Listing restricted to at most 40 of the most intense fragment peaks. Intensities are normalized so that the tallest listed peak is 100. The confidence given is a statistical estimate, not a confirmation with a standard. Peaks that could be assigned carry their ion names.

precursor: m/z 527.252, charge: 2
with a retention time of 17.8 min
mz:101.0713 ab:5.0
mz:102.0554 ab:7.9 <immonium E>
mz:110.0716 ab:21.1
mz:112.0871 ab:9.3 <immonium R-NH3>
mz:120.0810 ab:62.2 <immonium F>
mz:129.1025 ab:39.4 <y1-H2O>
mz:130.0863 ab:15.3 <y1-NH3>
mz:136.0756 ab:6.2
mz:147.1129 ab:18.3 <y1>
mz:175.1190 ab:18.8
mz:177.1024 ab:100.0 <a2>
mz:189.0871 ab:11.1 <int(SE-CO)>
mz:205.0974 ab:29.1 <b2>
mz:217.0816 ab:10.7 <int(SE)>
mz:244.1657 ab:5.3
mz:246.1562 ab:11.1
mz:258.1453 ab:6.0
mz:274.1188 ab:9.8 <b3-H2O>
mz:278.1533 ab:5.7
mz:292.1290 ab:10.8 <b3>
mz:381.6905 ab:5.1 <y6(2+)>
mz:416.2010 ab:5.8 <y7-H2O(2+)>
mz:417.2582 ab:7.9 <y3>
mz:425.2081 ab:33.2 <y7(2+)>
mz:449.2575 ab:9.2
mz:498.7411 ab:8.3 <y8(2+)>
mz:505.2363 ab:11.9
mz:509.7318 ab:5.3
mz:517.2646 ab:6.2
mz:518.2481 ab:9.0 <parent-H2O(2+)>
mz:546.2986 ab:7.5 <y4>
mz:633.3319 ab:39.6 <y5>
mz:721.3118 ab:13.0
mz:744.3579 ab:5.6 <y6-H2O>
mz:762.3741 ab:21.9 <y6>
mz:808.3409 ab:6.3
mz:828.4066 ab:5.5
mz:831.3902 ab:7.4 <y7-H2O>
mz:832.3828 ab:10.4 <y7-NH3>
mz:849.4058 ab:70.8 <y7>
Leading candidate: GFSESERNK - 0.99
Mods: none
Bonds covered: 7 of 8
Precursor neutral mass: 1052.489 Da
Order not shown by the fragments: R7-N8

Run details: Source species: Homo sapiens. Experimental condition: material: cell line; strain: SKOV3IP1. Digest: trypsin. Frag. method: HCD.